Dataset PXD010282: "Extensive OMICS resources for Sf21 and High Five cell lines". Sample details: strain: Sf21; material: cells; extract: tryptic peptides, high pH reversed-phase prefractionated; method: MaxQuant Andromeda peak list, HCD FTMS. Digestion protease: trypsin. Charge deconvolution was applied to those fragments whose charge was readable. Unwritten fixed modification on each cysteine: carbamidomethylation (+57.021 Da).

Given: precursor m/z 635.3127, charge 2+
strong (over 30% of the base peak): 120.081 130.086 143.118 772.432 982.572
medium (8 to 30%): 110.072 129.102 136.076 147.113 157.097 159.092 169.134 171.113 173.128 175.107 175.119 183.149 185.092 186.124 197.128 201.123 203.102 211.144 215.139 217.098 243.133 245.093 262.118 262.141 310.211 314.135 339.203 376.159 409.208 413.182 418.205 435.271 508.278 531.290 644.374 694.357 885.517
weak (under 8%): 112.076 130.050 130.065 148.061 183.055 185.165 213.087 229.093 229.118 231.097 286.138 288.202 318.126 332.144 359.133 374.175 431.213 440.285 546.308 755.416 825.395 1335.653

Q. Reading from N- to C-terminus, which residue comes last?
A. The residue is lysine (K).

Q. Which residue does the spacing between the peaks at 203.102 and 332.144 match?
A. It works out to 129.042, which fits glutamate (E) (residue mass 129.043).

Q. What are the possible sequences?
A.
* TTELMWVFDK - near certain

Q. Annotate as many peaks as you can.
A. y1 147.113; y2 262.141; y3 409.208; y4 508.278; y5 694.357; y6 825.395; b2 203.102; b3 332.144; y1-H2O 129.102; y1-NH3 130.086; b2-H2O 185.092; b3-H2O 314.135; a2 175.107; int(ELM) 374.175; int(LMW) 431.213; imm. F 120.081; imm. W 159.092

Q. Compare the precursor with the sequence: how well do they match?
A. Referenced to the computed m/z of 635.3128, the error is -0.2 ppm.

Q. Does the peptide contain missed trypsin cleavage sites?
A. There are none.

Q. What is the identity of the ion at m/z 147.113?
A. Ion: y1. m/z: 147.113. Corresponds to the last residue (K), charge 1+.

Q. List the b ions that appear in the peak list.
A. b2 and b3.